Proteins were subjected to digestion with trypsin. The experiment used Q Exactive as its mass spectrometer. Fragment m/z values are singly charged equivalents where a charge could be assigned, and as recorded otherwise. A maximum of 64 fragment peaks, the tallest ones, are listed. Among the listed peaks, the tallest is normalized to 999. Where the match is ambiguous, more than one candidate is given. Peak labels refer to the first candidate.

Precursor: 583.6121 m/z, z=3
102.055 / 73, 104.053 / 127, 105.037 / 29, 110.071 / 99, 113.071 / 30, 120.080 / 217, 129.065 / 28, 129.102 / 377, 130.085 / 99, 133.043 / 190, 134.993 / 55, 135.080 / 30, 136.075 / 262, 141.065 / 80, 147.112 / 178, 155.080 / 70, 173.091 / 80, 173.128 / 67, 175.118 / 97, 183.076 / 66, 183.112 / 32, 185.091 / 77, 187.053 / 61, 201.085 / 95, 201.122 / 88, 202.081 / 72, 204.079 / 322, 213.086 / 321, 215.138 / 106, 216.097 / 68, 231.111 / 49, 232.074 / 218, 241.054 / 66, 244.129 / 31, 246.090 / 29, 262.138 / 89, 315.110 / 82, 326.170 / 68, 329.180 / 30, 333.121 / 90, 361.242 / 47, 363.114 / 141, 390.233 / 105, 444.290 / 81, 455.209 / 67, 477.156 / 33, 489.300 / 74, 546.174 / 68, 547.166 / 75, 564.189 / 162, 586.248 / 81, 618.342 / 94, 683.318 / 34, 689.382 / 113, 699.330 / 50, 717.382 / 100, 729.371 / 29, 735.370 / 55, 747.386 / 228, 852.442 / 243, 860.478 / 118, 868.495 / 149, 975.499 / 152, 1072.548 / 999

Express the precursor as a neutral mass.
First m/z − 1.00728, then × 3: 1747.814 Da.

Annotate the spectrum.
147.11 (y(1) +K); 262.14 (y(2) +D); 390.23 (y(3) +K); 489.30 (y(4) +V); 618.34 (y(5) +E); 747.39 (y(6) +E); 860.48 (y(7) +I); 975.50 (y(8) +D); 1072.55 (y(9) +P); 232.07 (b(2) +C[+57.0215]A); 363.11 (b(3) +M); 477.16 (b(4) +N); 564.19 (b(5) +S); 129.10 (y(1)-H2O); 130.09 (y(1)-NH3); 244.13 (y(2)-H2O); 729.37 (y(6)-H2O); 546.17 (b(5)-H2O); 547.17 (b(5)-NH3); 133.04 (a(1)); 204.08 (a(2)); 173.13 (int(SL-CO)); 183.11 (int(SL-H2O)); 185.09 (int(PD-CO)); 201.12 (int(SL)); 202.08 (int(NS)); 213.09 (int(PD)); 246.09 (int(MN)); 315.11 (int(MNS-H2O)); 326.17 (int(LPD)); 333.12 (int(MNS)); 455.21 (int(PDIE)); 683.32 (int(PDIEEV)); 102.06 (imm E); 104.05 (imm M)

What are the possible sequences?
C[+57.0215]AMNSLPDIEEVKDK [very strong]

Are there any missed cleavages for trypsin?
n = 1; after K13.